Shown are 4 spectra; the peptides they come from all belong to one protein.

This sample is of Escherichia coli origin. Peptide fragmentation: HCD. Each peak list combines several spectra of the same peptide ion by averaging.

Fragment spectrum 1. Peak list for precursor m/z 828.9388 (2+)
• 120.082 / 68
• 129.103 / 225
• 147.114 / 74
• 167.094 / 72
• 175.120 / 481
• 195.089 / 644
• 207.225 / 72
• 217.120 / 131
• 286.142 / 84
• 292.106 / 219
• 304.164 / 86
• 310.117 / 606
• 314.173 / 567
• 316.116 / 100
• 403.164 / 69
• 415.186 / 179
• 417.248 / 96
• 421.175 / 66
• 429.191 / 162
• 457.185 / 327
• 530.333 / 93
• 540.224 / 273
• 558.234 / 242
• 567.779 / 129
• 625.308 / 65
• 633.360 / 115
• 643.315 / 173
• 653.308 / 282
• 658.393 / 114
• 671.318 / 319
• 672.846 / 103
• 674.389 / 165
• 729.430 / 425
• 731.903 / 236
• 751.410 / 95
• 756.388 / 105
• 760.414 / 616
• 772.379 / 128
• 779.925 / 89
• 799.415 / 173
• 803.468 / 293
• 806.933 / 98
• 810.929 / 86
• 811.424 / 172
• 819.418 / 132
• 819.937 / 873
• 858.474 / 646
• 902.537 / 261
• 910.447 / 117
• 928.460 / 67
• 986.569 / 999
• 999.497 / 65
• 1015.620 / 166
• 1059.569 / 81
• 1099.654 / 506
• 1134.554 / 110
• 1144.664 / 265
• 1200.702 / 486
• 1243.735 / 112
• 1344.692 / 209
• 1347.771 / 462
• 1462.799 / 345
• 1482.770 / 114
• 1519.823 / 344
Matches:
#1 HGDFTIKEAQLLER: 0.99
Marked peaks: 175.120 y1, 304.164 y2, 417.248 y3, 530.333 y4, 658.393 y5, 729.430 y6, 858.474 y7, 986.569 y8, 1099.654 y9, 1200.702 y10, 1347.771 y11, 674.389 y11++, 1462.799 y12, 731.903 y12++, 1519.823 y13, 760.414 y13++, 195.089 b2, 310.117 b3, 457.185 b4, 558.234 b5, 671.318 b6, 799.415 b7, 928.460 b8, 999.497 b9, 1482.770 b13, 751.410 y13-H2O++, 292.106 b3-H2O, 540.224 b5-H2O, 653.308 b6-H2O, 910.447 b8-H2O, 167.094 a2, 429.191 a4, 643.315 a6, 819.937 prec-H2O++, 421.175 GDFT internal, 120.082 F immonium

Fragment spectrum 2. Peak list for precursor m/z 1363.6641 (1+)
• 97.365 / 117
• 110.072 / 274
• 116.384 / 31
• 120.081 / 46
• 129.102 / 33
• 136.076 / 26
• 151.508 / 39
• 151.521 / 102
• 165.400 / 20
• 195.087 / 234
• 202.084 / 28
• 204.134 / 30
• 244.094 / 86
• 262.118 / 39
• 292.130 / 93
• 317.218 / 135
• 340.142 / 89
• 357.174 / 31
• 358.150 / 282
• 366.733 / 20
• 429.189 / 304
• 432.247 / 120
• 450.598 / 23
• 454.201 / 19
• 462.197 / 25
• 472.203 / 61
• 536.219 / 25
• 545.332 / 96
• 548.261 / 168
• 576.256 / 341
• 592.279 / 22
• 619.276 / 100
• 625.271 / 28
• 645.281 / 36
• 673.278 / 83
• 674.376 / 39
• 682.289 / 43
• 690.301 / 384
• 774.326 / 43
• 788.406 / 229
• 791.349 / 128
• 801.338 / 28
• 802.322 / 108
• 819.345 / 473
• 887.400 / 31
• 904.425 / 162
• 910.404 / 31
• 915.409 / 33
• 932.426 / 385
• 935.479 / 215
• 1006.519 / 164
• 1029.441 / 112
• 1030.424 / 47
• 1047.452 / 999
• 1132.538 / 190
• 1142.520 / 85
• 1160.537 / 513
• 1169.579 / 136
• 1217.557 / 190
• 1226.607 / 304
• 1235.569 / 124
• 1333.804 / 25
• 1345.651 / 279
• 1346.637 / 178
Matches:
#1 HGYAFNELDLGK: 0.99
Marked peaks: 204.134 y2, 317.218 y3, 432.247 y4, 545.332 y5, 674.376 y6, 788.406 y7, 935.479 y8, 1006.519 y9, 1169.579 y10, 1226.607 y11, 195.087 b2, 358.150 b3, 429.189 b4, 576.256 b5, 690.301 b6, 819.345 b7, 932.426 b8, 1047.452 b9, 1160.537 b10, 1217.557 b11, 129.102 y1-H2O, 673.278 b6-NH3, 801.338 b7-H2O, 802.322 b7-NH3, 915.409 b8-NH3, 1029.441 b9-H2O, 1030.424 b9-NH3, 1142.520 b10-H2O, 548.261 a5, 791.349 a7, 904.425 a8, 1132.538 a10, 1345.651 prec-H2O, 1346.637 prec-NH3, 244.094 NE internal, 262.118 FN internal, 292.130 GYA internal, 357.174 NEL internal, 462.197 AFNE internal, 472.203 NELD internal, 110.072 H immonium, 120.081 F immonium, 136.076 Y immonium

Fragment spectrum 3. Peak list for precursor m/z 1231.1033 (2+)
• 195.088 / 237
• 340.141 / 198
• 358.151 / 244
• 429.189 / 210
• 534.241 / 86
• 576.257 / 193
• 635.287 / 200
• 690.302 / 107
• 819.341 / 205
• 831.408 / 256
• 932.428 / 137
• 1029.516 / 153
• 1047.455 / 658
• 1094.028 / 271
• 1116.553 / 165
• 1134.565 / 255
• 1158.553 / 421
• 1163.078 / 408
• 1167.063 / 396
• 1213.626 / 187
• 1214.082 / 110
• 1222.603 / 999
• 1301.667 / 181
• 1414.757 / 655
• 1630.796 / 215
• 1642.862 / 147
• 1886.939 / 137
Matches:
#1 HGYAFNELDLGKREPVTEEEK: 0.99
Marked peaks: 534.241 y4, 635.287 y5, 831.408 y7, 1116.553 y9, 1301.667 y11, 1414.757 y12, 1642.862 y14, 195.088 b2, 358.151 b3, 429.189 b4, 576.257 b5, 690.302 b6, 819.341 b7, 932.428 b8, 1047.455 b9, 1630.796 b14, 340.141 b3-H2O, 1222.603 prec-NH3++

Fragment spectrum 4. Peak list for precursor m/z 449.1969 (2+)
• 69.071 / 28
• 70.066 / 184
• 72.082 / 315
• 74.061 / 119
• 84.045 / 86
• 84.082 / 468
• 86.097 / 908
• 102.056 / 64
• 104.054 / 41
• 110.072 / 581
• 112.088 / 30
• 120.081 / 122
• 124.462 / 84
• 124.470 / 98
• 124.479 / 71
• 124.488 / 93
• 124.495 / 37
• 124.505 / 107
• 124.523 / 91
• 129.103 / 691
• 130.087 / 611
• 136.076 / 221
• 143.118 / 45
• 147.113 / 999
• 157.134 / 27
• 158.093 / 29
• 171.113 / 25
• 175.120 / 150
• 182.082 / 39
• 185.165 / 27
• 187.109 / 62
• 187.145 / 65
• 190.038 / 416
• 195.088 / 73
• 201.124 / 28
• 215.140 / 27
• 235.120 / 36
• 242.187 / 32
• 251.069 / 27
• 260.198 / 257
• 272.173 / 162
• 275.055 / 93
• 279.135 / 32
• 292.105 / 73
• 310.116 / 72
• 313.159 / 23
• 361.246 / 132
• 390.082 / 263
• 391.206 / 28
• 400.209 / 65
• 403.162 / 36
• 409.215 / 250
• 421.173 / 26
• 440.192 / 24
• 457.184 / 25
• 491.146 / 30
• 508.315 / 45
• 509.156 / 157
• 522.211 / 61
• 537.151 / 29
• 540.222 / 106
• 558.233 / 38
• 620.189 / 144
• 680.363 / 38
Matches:
#1 H[+79.9663]GDFTIK: 0.99
Marked peaks: 147.113 y1, 260.198 y2, 361.246 y3, 508.315 y4, 680.363 y6, 275.055 b2, 390.082 b3, 537.151 b4, 129.103 y1-H2O, 130.087 y1-NH3, 242.187 y2-H2O, 620.189 b5-H2O, 190.038 a1, 509.156 a4, 400.209 prec-H3PO4++, 440.192 prec-H2O++, 187.145 TI-CO internal, 215.140 TI internal, 421.173 GDFT internal, 74.061 T immonium, 84.082 K-NH3 immonium, 86.097 L/I immonium, 110.072 H immonium, 120.081 F immonium

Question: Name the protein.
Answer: Macrodomain Ori protein (maoP, P0ADN2).

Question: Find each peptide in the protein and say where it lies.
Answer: HGDFTIK (24-30), HGDFTIKEAQLLER (24-37), HGYAFNELDLGK (38-49), HGYAFNELDLGKREPVTEEEK (38-58).

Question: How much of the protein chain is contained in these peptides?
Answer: That is 35 of 112 residues, so 31%.